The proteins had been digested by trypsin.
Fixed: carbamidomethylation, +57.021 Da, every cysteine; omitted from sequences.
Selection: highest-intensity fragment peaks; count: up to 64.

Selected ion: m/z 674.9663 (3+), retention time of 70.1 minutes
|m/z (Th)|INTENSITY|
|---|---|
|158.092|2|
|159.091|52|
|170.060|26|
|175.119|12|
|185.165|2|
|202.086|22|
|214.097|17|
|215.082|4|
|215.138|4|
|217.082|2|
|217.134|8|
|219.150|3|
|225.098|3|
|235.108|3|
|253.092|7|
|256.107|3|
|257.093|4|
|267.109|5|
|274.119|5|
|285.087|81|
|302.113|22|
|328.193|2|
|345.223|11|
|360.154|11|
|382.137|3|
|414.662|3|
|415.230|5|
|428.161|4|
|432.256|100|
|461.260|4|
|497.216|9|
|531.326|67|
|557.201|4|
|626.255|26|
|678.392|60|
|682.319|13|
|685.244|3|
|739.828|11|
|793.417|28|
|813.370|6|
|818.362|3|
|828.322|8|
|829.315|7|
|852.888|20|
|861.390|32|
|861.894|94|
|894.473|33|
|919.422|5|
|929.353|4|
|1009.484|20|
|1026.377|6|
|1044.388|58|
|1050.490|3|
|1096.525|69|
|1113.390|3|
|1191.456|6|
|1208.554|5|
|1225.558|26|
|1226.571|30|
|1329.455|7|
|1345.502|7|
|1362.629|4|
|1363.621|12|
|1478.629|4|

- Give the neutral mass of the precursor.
  Multiplying (m/z − 1.00728) by 3 gives a neutral mass of 2021.877 Da.

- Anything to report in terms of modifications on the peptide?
  None.

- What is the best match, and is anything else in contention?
  - WDPFDHESDTDFVSGLR (confident)

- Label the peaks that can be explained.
  432.256 is y4, 1096.525 is y10, 531.326 is y5, 678.392 is y6, 159.091 is immonium W, 894.473 is y8, 861.390 is y15(2+), 1226.571 is y11+i, 793.417 is y7, 626.255 is int(PFDHE), 1225.558 is y11, 302.113 is b2, 1009.484 is y9, 852.888 is y15-17(2+), 175.119 is y1, 360.154 is int(DPF), 345.223 is y3, 497.216 is int(PFDH), 253.092 is int(DH), 1345.502 is b11, 415.230 is y4-17, 274.119 is a2, 267.109 is int(HE), 1208.554 is y11-17, 1362.629 is y12, 225.098 is int(DH-28), 382.137 is int(DHE), 158.092 is y1-17, 328.193 is y3-17, 217.082 is int(ES)

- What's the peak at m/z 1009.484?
  Peak at m/z 1009.484, assigned y9: the last 9 residues (DTDFVSGLR), charge 1+.

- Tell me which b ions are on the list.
  b2 and b11.

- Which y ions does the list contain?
  y1, y3, y4, y5, y6, y7, y8, y9, y10, y11, y12 and y15.